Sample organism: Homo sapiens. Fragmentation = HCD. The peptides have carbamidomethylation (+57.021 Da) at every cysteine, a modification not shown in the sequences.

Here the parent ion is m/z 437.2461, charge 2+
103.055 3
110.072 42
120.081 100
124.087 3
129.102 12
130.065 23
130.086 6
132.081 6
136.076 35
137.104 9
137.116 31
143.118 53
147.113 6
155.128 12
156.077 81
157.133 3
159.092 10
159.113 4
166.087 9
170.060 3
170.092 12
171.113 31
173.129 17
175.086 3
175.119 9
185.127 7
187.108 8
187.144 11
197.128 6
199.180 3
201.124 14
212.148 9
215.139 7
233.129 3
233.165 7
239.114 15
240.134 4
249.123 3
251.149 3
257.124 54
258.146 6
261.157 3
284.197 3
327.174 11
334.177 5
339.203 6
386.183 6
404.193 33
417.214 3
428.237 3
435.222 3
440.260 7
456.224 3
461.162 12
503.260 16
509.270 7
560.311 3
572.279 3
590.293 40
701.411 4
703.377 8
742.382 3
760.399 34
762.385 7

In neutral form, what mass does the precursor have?
(m/z − 1.00728) × 2 = 872.478 Da.

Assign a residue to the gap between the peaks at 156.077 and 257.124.
Gap of 101.047 observed, consistent with residue mass 101.048 for threonine (T).

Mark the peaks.
Imm-F = 120.081; y1 = 156.077; y2 = 257.124; a2 = 143.118; Imm-H = 110.072; y5 = 590.293; y7 = 760.399; y3 = 404.193; b2 = 171.113; internal LS-CO = 173.129; y4 = 503.260; y2-H2O = 239.114; internal LS = 201.124; internal SV = 187.108; y6 = 703.377; internal GLS = 258.146; y3-H2O = 386.183; internal SVF = 334.177; internal GLS-H2O = 240.134; internal SV-CO = 159.113; internal SVFT = 435.222; y7-H2O = 742.382; internal FT = 249.123; b3 = 284.197; y5-H2O = 572.279; prec-H2O++ = 428.237

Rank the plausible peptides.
{"LGLSVFTH": 0.99}